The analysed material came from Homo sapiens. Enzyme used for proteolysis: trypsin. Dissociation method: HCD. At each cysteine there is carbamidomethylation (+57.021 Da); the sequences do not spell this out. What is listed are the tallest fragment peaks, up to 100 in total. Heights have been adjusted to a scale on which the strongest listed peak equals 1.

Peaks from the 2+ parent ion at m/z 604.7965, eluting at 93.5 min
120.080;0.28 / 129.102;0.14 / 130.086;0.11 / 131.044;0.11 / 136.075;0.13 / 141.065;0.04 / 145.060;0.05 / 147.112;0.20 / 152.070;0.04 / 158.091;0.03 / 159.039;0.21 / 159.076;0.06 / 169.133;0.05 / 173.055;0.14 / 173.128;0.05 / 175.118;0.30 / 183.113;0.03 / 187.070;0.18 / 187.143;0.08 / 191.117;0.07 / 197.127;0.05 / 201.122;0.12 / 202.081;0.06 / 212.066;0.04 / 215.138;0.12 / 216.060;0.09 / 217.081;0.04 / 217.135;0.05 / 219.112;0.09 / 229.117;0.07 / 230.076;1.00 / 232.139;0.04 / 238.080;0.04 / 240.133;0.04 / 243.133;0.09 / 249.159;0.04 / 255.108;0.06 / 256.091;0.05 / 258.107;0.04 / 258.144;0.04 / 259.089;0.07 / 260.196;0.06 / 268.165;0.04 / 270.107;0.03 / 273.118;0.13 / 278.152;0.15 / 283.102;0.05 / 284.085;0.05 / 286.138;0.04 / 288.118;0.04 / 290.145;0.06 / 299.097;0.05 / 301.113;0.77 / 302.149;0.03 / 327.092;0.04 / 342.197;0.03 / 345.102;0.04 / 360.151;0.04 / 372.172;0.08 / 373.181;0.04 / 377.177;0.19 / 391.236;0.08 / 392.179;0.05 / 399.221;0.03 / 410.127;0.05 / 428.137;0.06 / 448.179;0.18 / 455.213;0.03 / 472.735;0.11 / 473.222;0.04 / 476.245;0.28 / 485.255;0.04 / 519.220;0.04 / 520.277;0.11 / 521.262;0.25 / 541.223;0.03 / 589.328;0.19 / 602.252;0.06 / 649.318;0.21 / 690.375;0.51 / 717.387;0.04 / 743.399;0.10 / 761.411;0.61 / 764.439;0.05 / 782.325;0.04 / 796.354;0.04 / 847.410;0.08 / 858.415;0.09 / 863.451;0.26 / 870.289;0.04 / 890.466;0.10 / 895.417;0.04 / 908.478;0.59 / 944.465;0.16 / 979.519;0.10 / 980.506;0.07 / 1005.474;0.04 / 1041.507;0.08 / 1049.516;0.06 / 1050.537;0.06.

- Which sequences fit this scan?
  [Carbamyl]-DAAFATLVSDR
Chance of being right: 0.99

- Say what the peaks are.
  175.118 is y1, 290.145 is y2, 377.177 is y3, 476.245 is y4, 589.328 is y5, 690.375 is y6, 761.411 is y7, 908.478 is y8, 979.519 is y9, 159.039 is b1, 230.076 is b2, 301.113 is b3, 448.179 is b4, 519.220 is b5, 158.091 is y1-NH3, 360.151 is y3-NH3, 743.399 is y7-H2O, 890.466 is y8-H2O, 212.066 is b2-H2O, 283.102 is b3-H2O, 602.252 is b6-H2O, 131.044 is a1, 202.081 is a2, 273.118 is a3, 187.143 is internal TL-CO, 191.117 is internal AF-CO, 197.127 is internal TL-H2O, 215.138 is internal TL, 219.112 is internal AF, 120.080 is immonium F

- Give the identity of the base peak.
  That peak, m/z 230.076, is b2: the first 2 residues (DA), charge 1+.

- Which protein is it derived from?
  Nuclear pore complex protein Nup85 (NUP85, Q9BW27), residues 495 to 505.

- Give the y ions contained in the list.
  y1, y2, y3, y4, y5, y6, y7, y8 and y9.